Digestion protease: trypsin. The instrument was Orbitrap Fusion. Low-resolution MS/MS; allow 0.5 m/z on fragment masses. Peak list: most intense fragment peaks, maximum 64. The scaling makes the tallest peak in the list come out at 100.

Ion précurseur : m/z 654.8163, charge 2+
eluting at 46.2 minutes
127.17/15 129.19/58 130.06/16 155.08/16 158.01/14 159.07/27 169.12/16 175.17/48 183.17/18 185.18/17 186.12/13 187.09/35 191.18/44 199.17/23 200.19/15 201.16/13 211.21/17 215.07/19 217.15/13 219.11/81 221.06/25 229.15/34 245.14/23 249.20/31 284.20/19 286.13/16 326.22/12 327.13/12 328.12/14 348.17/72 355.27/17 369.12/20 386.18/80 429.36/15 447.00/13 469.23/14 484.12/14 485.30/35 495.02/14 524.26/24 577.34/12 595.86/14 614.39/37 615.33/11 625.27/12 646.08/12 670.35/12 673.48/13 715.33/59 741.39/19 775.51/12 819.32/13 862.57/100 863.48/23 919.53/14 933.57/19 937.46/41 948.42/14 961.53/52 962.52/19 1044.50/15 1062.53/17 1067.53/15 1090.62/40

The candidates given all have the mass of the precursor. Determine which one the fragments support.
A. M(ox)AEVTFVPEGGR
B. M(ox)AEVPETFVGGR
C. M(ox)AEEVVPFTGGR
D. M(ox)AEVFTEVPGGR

D, which is M(ox)AEVFTEVPGGR. Number of matched b and y ions: 8 for A, 8 for B, 6 for C and 11 for D.

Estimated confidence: very high, 99%
Annotated peaks: y1 175.17, y4 386.18, y5 485.30, y6 614.39, y7 715.33, y8 862.57, y9 961.53, y10 1090.62, b2 219.11, b3 348.17, a2 191.18, prec-H2O²⁺ 646.08, y6+i 615.33, y8+i 863.48, y9+i 962.52